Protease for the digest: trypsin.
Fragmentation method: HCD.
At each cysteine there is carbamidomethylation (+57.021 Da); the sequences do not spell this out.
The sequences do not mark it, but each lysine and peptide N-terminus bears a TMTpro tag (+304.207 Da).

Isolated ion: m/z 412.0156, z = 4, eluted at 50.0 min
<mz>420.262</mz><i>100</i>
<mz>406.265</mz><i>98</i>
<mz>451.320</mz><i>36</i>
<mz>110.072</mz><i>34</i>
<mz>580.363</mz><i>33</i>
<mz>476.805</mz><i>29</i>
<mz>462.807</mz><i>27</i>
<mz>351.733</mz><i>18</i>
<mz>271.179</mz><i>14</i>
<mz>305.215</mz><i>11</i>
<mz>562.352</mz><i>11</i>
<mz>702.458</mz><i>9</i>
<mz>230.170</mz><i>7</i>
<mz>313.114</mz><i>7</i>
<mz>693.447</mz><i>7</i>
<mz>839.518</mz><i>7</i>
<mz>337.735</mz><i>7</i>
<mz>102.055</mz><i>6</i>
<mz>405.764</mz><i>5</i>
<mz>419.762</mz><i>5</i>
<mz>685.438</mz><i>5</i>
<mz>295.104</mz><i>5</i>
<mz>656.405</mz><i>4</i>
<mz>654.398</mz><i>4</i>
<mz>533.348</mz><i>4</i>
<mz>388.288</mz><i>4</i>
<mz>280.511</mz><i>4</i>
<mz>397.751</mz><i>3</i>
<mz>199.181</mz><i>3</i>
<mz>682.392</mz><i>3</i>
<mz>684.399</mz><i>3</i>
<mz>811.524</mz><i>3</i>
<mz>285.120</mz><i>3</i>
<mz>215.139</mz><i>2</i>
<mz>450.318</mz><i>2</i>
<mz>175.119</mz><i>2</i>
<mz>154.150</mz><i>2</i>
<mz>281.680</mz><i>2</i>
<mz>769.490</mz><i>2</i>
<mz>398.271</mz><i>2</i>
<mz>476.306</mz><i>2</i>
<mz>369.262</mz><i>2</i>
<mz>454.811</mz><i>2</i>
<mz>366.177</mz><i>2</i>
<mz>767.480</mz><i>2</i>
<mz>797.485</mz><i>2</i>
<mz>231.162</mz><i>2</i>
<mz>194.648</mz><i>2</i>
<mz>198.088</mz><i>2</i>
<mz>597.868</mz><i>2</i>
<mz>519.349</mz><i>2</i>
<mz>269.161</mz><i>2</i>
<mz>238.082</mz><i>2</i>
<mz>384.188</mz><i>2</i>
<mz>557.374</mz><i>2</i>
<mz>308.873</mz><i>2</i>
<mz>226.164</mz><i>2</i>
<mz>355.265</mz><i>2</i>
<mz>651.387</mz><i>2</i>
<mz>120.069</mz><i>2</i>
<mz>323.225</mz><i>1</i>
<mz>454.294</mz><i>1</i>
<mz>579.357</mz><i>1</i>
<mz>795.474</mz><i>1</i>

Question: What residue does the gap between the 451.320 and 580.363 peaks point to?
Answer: That is a gap of 129.043, so it matches glutamate (E) (residue mass 129.043).

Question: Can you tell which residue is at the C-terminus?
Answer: Lysine (K)

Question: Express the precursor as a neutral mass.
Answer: Neutral mass = 4 × (m/z − 1.00728) = 1644.033 Da.

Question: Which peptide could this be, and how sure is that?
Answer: RLQHLLEK (secure)

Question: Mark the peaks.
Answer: y1 = 451.320, y1^2 = 226.164, y2 = 580.363, y3 = 693.447, b1^2 = 231.162, b3 = 702.458, b3^2 = 351.733, b4 = 839.518, b4^2 = 420.262, b4^3 = 280.511, b5^2 = 476.805, b6^2 = 533.348, b7^2 = 597.868, y2-H2O = 562.352, y2-H2O^2 = 281.680, b2-NH3 = 557.374, b3-NH3 = 685.438, a4 = 811.524, imm E = 102.055, imm H = 110.072, whole tag = 305.215

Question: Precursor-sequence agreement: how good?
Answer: Error +0.1 ppm vs. calculated m/z 412.0156.

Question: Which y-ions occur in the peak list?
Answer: y1, y2 and y3.

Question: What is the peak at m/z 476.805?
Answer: m/z 476.805 is assigned as b5^2, that is, the first 5 residues (RLQHL), charge 2+.

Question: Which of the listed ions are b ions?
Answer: b1, b3, b4, b5, b6 and b7.